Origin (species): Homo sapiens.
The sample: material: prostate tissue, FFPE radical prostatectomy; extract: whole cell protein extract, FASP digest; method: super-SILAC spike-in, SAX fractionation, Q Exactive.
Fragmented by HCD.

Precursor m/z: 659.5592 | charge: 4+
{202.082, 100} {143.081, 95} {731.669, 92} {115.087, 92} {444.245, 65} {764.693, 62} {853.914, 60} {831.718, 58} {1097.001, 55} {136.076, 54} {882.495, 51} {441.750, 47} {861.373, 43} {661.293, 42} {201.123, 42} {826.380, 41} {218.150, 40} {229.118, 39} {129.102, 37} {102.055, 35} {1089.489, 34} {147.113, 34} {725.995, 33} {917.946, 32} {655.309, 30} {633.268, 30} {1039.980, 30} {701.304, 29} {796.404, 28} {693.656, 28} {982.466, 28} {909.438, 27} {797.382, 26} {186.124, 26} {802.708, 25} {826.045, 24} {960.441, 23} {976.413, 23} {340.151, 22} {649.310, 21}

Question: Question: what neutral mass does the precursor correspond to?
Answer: Neutral mass = 4 × (m/z − 1.00728) = 2634.208 Da.

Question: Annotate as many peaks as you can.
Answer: y1 147.113, y4 444.245, y8 882.495, y8++ 441.750, y14++ 796.404, y15++ 853.914, y16++ 917.946, y17++ 982.466, y17+++ 655.309, y18++ 1039.980, y18+++ 693.656, y19++ 1097.001, y19+++ 731.669, y20+++ 764.693, y21+++ 802.708, y22+++ 831.718, b2 143.081, y1-H2O 129.102, y16-NH3++ 909.438, a2 115.087, int. EV-CO 201.123, int. SN 202.082, int. EV 229.118, Imm-E 102.055

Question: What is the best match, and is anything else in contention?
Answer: AASNVNDEQDDEAEKHPEVLPAEK
Chance of being right: 98%

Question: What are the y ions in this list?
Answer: y1, y4, y8, y14, y15, y16, y17, y18, y19, y20, y21 and y22.

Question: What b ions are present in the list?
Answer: b2.

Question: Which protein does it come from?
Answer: RalBP1-associated Eps domain-containing protein 1 (REPS1, Q96D71), residues 637 to 660.

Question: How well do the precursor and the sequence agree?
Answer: From the calculated m/z, 659.5584, an error of +1.2 ppm follows.